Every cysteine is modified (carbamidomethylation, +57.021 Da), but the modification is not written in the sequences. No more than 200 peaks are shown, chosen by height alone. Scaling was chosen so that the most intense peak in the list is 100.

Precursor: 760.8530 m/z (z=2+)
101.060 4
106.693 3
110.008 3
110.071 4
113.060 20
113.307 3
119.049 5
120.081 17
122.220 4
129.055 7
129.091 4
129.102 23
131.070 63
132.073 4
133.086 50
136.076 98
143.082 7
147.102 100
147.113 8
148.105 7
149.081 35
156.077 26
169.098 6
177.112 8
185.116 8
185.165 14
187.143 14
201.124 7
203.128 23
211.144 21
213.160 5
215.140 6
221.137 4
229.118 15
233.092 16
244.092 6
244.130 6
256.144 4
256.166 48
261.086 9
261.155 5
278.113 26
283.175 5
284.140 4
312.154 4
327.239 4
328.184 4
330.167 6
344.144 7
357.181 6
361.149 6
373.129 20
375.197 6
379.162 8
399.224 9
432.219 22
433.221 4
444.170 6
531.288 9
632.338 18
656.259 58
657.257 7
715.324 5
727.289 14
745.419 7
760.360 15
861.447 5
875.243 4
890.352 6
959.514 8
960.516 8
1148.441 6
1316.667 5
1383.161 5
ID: AALVEFYAPWCGH
Conf.: 99%
Other candidates: none
Precursor error: -0.2 ppm
Matched intensity: 30%
Bond coverage: 7 of 12
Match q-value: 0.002
Taxon: Oryza sativa
Precursor neutral mass: 1519.691 Da
Cleavage: one end was not made by the enzyme
Labelled peaks: y1 = 156.08 | y3 = 373.13 | y5 = 656.26 | y6 = 727.29 | y7 = 890.35 | b2 = 143.08 | b3 = 256.17 | y9-H2O = 1148.44 | int PWC = 444.17 | immonium H = 110.07 | immonium F = 120.08 | immonium Y = 136.08 | y5 M+1 = 657.26

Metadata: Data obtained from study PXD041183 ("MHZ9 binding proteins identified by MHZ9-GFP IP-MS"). organism=Oryza sativa. Sample conditions: material: etiolated seedlings; treatment: ethylene; dose: 10 μL/L; time: 8 h ethylene, 2-day-old seedlings; extract: GFP-Trap immunoprecipitation. The peptides come from proteins digested with trypsin. Instrument | Q Exactive.